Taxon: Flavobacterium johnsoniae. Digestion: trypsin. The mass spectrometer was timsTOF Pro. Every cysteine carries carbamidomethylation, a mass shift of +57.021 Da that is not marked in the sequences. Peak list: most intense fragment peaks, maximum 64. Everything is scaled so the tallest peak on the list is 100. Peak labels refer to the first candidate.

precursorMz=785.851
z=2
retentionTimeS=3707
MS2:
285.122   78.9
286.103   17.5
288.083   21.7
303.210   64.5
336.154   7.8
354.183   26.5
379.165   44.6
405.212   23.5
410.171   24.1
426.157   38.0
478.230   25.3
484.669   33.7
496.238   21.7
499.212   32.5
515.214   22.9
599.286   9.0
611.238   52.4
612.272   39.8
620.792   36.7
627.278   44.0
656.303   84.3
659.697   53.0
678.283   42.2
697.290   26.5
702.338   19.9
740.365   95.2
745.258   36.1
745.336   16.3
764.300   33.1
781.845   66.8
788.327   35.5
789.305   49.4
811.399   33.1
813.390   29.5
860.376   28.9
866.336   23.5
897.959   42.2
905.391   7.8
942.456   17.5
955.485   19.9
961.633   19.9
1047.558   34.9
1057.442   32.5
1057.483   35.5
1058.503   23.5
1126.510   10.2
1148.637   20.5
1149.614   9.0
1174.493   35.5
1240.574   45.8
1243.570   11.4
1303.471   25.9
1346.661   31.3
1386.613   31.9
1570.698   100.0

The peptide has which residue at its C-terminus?
It is lysine (K).

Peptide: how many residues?
15 residues in total.

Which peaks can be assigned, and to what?
* 496.238 = y4
* 627.278 = y5
* 740.365 = y6
* 811.399 = y7
* 942.456 = y8
* 1240.574 = y11
* 620.792 = y11^2+
* 515.214 = b6
* 478.230 = y4-18
* 1126.510 = y10-17
* 612.272 = y11-17^2+
* 410.171 = b5-18
* 611.238 = b7-18
* 1057.442 = b11-18
* 1570.698 = p

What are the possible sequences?
- ADGSPSNMALMDFSK | almost certain, 99%

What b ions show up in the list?
b6.

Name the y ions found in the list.
y4, y5, y6, y7, y8 and y11.

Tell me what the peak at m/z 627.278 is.
m/z 627.278 is y5: the last 5 residues (MDFSK), charge 1+.